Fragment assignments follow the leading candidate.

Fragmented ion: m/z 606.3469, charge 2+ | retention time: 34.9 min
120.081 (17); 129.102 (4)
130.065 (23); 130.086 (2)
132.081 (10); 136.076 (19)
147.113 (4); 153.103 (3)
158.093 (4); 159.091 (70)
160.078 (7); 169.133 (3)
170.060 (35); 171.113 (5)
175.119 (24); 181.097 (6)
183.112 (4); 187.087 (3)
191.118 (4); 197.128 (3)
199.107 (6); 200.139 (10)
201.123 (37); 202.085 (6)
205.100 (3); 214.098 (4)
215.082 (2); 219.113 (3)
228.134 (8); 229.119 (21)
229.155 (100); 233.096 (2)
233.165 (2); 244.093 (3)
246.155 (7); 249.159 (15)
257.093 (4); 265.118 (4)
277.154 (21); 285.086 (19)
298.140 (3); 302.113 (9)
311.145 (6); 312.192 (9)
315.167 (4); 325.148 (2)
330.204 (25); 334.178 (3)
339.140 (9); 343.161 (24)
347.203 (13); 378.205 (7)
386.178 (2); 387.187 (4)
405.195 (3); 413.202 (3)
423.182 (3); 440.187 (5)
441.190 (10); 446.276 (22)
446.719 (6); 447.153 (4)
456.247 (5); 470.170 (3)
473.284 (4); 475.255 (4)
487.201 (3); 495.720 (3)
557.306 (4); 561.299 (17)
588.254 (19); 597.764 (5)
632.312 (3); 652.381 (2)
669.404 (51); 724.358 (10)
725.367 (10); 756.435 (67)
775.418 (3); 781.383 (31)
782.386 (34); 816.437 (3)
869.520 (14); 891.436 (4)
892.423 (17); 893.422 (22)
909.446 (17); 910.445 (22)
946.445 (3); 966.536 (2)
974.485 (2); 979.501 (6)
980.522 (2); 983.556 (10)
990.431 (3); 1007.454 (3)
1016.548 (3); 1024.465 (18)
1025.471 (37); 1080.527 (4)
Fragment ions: {"175.119": "y1 +R", "246.155": "y2 +A", "473.284": "y4 +VQ", "669.404": "y6 +PV", "756.435": "y7 +S", "869.520": "y8 +I", "983.556": "y9 +N", "229.119": "b2 +DL", "343.161": "b3 +N", "456.247": "b4 +I", "966.536": "b9", "158.093": "y1-NH3", "652.381": "y6-NH3", "325.148": "b3-H2O", "201.123": "a2", "315.167": "a3"}
Likeliest peptide: DLNISPVVQAR, probability 0.90
Modifications: none | Molecular formula: C52H90N16O17 | Theoretical neutral mass: 1210.6670 Da | Matched intensity: 24% | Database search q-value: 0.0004 | Neutral mass: 1210.679 Da | Order not fixed by the main ion series: D1-L2, P6-V7, V8-Q9
Apparently also in the isolation window: WDQGYDVTAR, 2+, precursor 605.78. Ions: b2 302.113, y3 347.203, y5 561.299, y6 724.358, y7 781.383, y8 909.446, y9 1024.465

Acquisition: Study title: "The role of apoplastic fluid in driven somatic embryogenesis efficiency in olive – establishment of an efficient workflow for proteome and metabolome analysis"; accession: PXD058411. The sample comes from Olea europaea subsp. europaea. Conditions of this sample: strain: cultivar Galega vulgar, embryogenic line; material: conditioned culture medium (secretome). Cleaved with trypsin. Data acquired on Orbitrap Exploris 240.